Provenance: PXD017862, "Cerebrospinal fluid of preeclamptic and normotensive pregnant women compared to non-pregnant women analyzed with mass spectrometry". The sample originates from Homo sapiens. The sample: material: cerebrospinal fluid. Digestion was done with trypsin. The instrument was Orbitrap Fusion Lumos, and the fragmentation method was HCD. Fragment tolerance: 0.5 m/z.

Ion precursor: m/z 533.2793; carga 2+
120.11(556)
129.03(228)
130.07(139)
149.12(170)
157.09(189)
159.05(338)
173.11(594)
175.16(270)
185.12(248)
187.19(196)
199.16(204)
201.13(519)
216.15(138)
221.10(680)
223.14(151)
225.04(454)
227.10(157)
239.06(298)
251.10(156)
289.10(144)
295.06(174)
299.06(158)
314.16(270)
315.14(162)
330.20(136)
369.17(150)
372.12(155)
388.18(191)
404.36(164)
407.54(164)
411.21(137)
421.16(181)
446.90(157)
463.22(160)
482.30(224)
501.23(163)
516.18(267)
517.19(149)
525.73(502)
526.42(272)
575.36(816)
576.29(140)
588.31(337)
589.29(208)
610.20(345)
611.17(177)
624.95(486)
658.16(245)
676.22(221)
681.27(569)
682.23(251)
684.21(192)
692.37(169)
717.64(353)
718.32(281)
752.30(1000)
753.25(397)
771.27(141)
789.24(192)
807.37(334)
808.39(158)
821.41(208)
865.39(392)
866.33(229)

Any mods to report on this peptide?
No modifications to list.

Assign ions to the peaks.
y1+ = 175.16; y4+ = 463.22; y5+ = 610.20; y6+ = 681.27; y7+ = 752.30; y8+ = 865.39; b2+ = 201.13; b3+ = 314.16; y1-H2O+ = 157.09; a2+ = 173.11; imm F = 120.11; y5+ isotope = 611.17; y6+ isotope = 682.23; y7+ isotope = 753.25; y8+ isotope = 866.33

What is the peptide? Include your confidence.
SLIAAFCGQR
Estimated confidence: very strong

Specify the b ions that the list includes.
b2 and b3.